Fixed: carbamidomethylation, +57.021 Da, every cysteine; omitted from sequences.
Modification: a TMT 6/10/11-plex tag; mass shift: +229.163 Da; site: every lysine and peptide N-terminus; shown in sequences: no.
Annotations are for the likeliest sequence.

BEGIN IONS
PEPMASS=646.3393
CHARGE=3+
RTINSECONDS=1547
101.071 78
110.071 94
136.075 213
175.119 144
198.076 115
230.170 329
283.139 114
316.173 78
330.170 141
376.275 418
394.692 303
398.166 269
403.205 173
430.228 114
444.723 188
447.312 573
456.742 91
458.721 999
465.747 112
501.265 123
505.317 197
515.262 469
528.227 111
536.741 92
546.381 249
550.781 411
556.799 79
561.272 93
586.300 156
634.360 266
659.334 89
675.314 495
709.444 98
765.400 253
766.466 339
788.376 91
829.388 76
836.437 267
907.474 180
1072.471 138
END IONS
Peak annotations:
mz,ion
376.275,y1 +K
447.312,y2 +A
546.381,y3 +V
709.444,y4 +Y
766.466,y5 +G
561.272,b3 +ESD
675.314,b4 +N
829.388,b6 +PG
1072.471,b8 +QD
283.139,int(PGQ)
398.166,int(PGQD)
101.071,Q immonium
136.075,Y immonium
230.170,tag ion
Best candidate: ESDNPGQDVGYVAK 99%
Formula: C78[13C]8H135N19[15N]2O29
Precursor error: +0.9 ppm
Intensity explained: 39%
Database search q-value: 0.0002
Protein match: Membrane protein insertase YidC (yidC, A0A6P1ZLU5)
Protein positions: 272-285
Neutral mass: 1935.996 Da
Probable second peptide in the scan: EYHEQLAAMEEK, 3+, precursor 646.00. Ions: y2 505.317, y3 634.360, b3 659.334, y4 765.400, b4 788.376, y5 836.437, y6 907.474

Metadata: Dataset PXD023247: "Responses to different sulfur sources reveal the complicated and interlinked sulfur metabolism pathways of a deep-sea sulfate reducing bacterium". Source species: Oceanidesulfovibrio marinus. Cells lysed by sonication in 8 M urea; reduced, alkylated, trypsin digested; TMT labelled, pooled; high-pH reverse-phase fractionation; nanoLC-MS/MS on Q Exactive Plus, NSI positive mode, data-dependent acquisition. Recorded for this sample: run type: fraction series; strain: CS1; material: cells. The protease here was trypsin. Acquisition: HCD on Q Exactive Plus.